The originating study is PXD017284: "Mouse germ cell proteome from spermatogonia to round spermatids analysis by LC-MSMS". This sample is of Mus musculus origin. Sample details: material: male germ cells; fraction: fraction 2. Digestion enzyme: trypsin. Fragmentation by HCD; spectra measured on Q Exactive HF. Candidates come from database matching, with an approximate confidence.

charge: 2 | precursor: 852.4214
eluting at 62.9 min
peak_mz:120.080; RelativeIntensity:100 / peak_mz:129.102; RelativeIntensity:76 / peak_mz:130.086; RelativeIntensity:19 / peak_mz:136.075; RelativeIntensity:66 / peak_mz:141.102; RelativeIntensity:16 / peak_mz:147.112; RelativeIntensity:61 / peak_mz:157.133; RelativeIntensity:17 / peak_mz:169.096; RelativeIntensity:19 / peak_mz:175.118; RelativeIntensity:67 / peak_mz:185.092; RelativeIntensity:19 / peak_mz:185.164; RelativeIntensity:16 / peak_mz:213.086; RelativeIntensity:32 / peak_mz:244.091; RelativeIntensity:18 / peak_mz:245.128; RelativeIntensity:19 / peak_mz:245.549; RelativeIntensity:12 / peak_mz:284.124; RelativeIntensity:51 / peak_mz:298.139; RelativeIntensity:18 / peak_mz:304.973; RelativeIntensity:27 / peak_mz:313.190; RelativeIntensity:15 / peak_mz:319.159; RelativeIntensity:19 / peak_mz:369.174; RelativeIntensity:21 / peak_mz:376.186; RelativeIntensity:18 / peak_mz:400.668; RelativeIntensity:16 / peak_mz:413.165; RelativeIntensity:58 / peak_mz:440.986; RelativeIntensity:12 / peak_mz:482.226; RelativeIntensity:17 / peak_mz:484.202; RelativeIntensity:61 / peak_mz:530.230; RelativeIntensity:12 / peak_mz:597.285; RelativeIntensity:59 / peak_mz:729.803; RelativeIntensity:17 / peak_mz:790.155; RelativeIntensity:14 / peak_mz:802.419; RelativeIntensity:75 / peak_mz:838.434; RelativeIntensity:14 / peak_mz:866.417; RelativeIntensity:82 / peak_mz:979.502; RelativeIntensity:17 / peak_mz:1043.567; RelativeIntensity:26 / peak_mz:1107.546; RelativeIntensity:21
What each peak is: 175.12 is y1 +R | 866.42 is y7 | 979.50 is y8 +L | 213.09 is b2 +DP | 284.12 is b3 +A | 413.17 is b4 +E | 484.20 is b5 +A | 597.29 is b6 +L | 838.43 is b8 +QL | 802.42 is y7-CH4SO | 1043.57 is y9-CH4SO | 185.09 is a2 | 141.10 is internal-PA-CO | 169.10 is internal-PA | 298.14 is internal-PAE | 369.17 is internal-PAEA | 136.08 is immonium Y
Leading candidate: DPAEALQLPM(+15.99)GYVQR
P(correct): 0.99
Lower-ranked matches: nothing close
Mods: oxidation on M10 | Elemental formula: C74H118N20O24S | Theoretical neutral mass: 1702.8349 Da | Explained intensity: 57% | Cleavages seen: 8 of 14 | Protein: Phenylalanine--tRNA ligase alpha subunit (Farsa, Q8C0C7) | Precursor neutral mass: 1702.828 Da | Order not fixed by the main ion series: D1-P2, P9-Q14